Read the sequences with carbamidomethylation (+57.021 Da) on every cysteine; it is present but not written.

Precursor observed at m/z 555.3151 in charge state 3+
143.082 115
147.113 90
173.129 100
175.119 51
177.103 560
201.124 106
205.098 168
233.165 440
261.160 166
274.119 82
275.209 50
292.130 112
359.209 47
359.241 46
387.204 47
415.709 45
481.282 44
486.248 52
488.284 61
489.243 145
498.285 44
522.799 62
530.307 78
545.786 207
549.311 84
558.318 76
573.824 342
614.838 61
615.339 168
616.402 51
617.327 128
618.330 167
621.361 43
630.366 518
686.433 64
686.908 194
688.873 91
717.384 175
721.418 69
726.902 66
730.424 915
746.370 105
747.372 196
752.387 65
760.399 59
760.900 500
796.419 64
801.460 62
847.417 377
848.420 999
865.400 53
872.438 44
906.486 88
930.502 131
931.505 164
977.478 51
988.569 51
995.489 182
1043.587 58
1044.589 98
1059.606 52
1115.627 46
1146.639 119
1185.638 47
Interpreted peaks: 147.113 (y1) | 275.209 (y2) | 616.402 (y5) | 988.569 (y8) | 1059.606 (y9) | 530.307 (y9++) | 1146.639 (y10) | 573.824 (y10++) | 630.366 (y11++) | 686.908 (y12++) | 730.424 (y13++) | 205.098 (b2) | 292.130 (b3) | 621.361 (y11-H2O++) | 721.418 (y13-H2O++) | 274.119 (b3-H2O) | 387.204 (b4-H2O) | 177.103 (a2) | 549.311 (p-H2O+++)
Peptide matches: {"GFSLLSAEDKEVLKK": "confident, 99%"}
Modifications: none
Molecular formula: C75H126N18O24
Precursor error: +2.5 ppm
Bonds covered: 9 of 14
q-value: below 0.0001
Stretches of unproven order: G1-F2, E8-K10, E11-L13
Looks chimeric with: LFTEEELAR/2 at m/z 554.29, with 175.119 (y1) | 261.160 (b2) | 359.241 (y3) | 488.284 (y4) | 617.327 (y5) | 746.370 (y6) | 847.417 (y7)

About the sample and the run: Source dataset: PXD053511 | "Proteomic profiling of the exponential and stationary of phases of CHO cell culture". In terms of species, the sample is from Cricetulus griseus. The sample: strain: CHO-K1GS (non-antibody producing); material: cell pellet; medium: CD FortiCHO with 4 mM L-glutamine; treatment: cycloheximide before harvest; dose: 100 µg/ml for 5 min; time: 96 h (exponential phase). Digestion: trypsin. Which instrument and fragmentation? Orbitrap Eclipse and HCD.